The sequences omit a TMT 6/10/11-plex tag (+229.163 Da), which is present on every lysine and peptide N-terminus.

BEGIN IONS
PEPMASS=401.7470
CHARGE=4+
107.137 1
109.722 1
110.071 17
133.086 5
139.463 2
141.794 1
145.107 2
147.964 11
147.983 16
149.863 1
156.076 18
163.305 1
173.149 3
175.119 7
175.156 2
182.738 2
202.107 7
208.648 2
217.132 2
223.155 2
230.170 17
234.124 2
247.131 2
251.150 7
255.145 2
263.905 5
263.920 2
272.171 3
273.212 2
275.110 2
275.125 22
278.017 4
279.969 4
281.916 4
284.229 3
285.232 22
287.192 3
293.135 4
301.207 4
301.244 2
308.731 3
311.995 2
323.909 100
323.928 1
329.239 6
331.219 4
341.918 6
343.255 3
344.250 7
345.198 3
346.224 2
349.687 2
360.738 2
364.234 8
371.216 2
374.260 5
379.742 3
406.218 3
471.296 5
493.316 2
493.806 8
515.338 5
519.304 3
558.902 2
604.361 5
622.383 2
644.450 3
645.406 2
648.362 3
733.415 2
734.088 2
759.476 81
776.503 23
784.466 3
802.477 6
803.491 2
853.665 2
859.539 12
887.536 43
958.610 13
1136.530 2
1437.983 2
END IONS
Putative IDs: {"GKDQVVILHH": "secure, 99%"}
Elemental formula: C67[13C]8H124N18[15N]2O18
Monoisotopic mass: 1602.9612 Da
Mass error: -1.4 ppm
Matched intensity: 39%
Neutral mass: 1602.959 Da
Termini: one end was not made by the enzyme
Fragment ions:
* 156.076 = y(1)+
* 293.135 = y(2)+
* 406.218 = y(3)+
* 519.304 = y(4)+
* 287.192 = b(1)+
* 644.450 = b(2)+
* 759.476 = b(3)+
* 887.536 = b(4)+
* 493.806 = b(5)++
* 275.125 = y(2)-H2O+
* 859.539 = a(4)+
* 364.234 = internal ILH
* 110.071 = immonium H
* 230.170 = intact tag

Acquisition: The sample comes from Canis lupus familiaris. Time-resolved APEX2 proximity proteomics of ZO-1 in MDCK-II cells after a calcium switch, to follow how tight junction composition changes during belt assembly. Samples are compared with the calcium-depleted state (time zero) using TMT10plex labelling. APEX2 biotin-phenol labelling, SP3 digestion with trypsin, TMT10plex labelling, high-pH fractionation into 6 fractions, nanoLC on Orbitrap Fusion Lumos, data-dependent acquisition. Recorded for this sample: strain: MDCK-II. The protease here was trypsin. Measured on Orbitrap Fusion Lumos.